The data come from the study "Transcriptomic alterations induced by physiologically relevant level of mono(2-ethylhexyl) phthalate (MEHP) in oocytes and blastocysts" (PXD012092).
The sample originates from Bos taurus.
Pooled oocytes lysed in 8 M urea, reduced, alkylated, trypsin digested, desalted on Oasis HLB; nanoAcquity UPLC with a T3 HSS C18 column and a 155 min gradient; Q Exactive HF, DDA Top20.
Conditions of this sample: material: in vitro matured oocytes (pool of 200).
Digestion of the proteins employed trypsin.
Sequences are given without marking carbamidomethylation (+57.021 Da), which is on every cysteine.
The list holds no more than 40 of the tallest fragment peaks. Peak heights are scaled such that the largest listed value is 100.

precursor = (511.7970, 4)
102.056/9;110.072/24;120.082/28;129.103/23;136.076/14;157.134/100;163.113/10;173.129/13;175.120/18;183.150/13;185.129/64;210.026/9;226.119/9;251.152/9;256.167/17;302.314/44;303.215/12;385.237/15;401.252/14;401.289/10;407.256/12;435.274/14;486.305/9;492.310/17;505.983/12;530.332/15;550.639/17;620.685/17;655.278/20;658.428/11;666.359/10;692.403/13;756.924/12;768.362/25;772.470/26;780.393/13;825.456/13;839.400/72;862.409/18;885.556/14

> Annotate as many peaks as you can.
y1 +R = 175.12 | y3 +II = 401.29 | y4 +E = 530.33 | y5 +K = 658.43 | y6 +N = 772.47 | y7 +L = 885.56 | y13(2+) = 692.40 | y14(2+) +E = 756.92 | y15(2+) +H = 825.46 | y15(3+) = 550.64 | y17(3+) +PL = 620.69 | b2 +LA = 185.13 | a2 = 157.13 | int LH = 251.15 | E immonium = 102.06 | H immonium = 110.07

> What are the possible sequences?
1) LAPLHEGGAAELLNKEIIR (prob. 99%)

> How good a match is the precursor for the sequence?
Calculated m/z: 511.7942; error: +5.5 ppm.